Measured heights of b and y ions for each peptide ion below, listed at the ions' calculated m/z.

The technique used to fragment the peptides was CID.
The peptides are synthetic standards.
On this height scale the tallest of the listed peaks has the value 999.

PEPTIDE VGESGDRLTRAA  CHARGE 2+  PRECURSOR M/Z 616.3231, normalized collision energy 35
286.1397 24 b3
317.1932 35 y3
344.2166 635 y6(2+)
373.1718 24 b4
401.7301 59 y7(2+)
418.2408 82 y4
430.1932 47 b5
458.2302 24 b9(2+)
473.7569 999 y9(2+)
531.3250 153 y5
536.2807 552 b10(2+)
538.2782 47 y10(2+)
545.2202 129 b6
566.7889 106 y11(2+)
571.7993 552 b11(2+)
687.4260 106 y6
701.3213 71 b7
814.4053 35 b8
915.4531 47 b9

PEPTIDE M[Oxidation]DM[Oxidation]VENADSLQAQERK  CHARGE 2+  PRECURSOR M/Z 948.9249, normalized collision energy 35
410.1050 77 b3
560.3151 154 y4
631.3522 307 y5
759.4108 307 y6
817.8938 768 y14(2+)
872.4948 154 y7
875.8722 230 b15(2+)
938.3230 230 b8
959.5269 999 y8
1074.5538 230 y9
1145.5909 154 y10
1259.6339 384 y11
1266.4977 77 b11
1337.5348 77 b12
1388.6764 230 y12
1487.7449 77 y13

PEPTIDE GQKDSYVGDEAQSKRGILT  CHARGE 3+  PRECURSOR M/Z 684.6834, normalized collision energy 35
314.1823 10 b3
429.2092 40 b4
451.7745 10 y8(2+)
475.7143 10 b9(2+)
487.2931 80 y9(2+)
516.2413 20 b5
551.8144 210 y10(2+)
559.3562 30 y5
575.7542 10 b11(2+)
609.3279 10 y11(2+)
637.8386 150 y12(2+)
639.7835 40 b12(2+)
768.9045 110 y14(2+)
774.4832 50 y7
778.3730 40 b7
812.4205 400 y15(2+)
825.3975 10 b15(2+)
869.9340 999 y16(2+)
902.5418 50 y8
910.4503 60 b17(2+)
933.9814 659 y17(2+)
950.4214 60 b9
966.9923 20 b18(2+)
973.5789 20 y9
1079.4640 30 b10
1102.6215 30 y10
1150.5011 10 b11

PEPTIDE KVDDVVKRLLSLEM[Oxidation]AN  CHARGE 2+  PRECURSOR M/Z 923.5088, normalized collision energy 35
343.1976 116 b3
351.1333 70 y3
458.2245 139 b4
480.1759 70 y4
557.2930 46 b5
583.8664 46 b10(2+)
593.2599 46 y5
627.3824 23 b11(2+)
645.3659 46 y11(2+)
656.3614 116 b6
680.2920 163 y6
683.9245 186 b12(2+)
694.9001 46 y12(2+)
748.4457 488 b13(2+)
752.4136 163 y13(2+)
784.4564 163 b7
793.3760 93 y7
809.9271 163 y14(2+)
821.9634 256 b14(2+)
857.4820 999 b15(2+)
859.4613 163 y15(2+)
906.4601 418 y8
940.5574 93 b8
1053.6415 163 b9
1062.5612 186 y9
1166.7256 976 b10
1190.6561 116 y10
1253.7576 93 b11
1289.7246 93 y11
1366.8417 465 b12
1388.7930 139 y12
1495.8843 139 b13
1503.8199 116 y13

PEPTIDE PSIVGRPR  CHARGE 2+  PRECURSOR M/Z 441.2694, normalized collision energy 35
175.1190 999 y1
185.0921 450 b2
243.1508 70 y4(2+)
272.1717 619 y2
292.6850 169 y5(2+)
298.1761 394 b3
305.6872 28 b6(2+)
349.2270 661 y6(2+)
354.2136 239 b7(2+)
392.7430 591 y7(2+)
397.2445 633 b4
428.2728 253 y3
454.2660 28 b5
485.2943 943 y4
584.3627 886 y5
610.3671 408 b6
697.4468 239 y6
707.4199 366 b7
784.4788 183 y7

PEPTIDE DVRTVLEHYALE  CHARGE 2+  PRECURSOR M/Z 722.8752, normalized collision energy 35
261.1445 20 y2
475.7563 240 b8(2+)
495.2449 20 y4
557.2880 290 b9(2+)
571.3198 40 b5
592.8066 999 b10(2+)
615.8275 20 y10(2+)
632.3038 60 y5
649.3486 400 b11(2+)
665.3617 290 y11(2+)
684.4039 60 b6
761.3464 20 y6
813.4465 130 b7
874.4305 10 y7
950.5054 130 b8
1113.5687 30 b9
1184.6058 20 b10